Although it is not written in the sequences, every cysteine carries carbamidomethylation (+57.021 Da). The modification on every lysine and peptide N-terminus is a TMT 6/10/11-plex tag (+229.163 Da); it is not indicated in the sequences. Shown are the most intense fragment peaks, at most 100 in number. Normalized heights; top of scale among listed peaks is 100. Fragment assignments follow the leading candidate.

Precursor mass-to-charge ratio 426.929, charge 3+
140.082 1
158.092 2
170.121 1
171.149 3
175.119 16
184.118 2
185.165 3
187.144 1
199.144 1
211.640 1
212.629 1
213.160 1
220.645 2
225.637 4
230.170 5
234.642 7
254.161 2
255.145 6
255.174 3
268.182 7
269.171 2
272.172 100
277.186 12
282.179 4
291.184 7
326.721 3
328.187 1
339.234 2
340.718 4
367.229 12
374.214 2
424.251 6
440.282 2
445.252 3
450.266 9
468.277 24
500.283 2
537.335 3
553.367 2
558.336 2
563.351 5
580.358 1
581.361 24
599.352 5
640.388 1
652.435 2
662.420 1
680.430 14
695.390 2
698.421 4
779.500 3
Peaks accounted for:
175.119	y1
272.172	y2
500.283	y4
599.352	y5
698.421	y6
367.229	b1
184.118	b1++
468.277	b2
234.642	b2++
581.361	b3
291.184	b3++
680.430	b4
340.718	b4++
779.500	b5
158.092	y1-NH3
254.161	y2-H2O
255.145	y2-NH3
450.266	b2-H2O
225.637	b2-H2O++
563.351	b3-H2O
282.179	b3-H2O++
662.420	b4-H2O
339.234	a1
440.282	a2
553.367	a3
652.435	a4
171.149	VV-CO internal
185.165	LV-CO internal
199.144	VV internal
213.160	LV internal
328.187	VLD internal
230.170	cleaved tag
Hits:
1. HTLVVLDPR: near certain
PTMs: only the fixed ones | Elemental formula: C55[13C]4H100N15[15N]O15 | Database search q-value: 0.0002 | From protein: Protein-glutamine gamma-glutamyltransferase 4 (TGM4, P49221) | Species: Homo sapiens | Measured neutral mass: 1277.765 Da

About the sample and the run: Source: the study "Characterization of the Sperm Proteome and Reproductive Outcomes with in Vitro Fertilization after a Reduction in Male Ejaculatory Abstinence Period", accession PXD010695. Source organism: Homo sapiens. The sample: material: sperm from semen; clinical group: normal. enzyme=trypsin. Instrument: Orbitrap Fusion (fragmentation by HCD).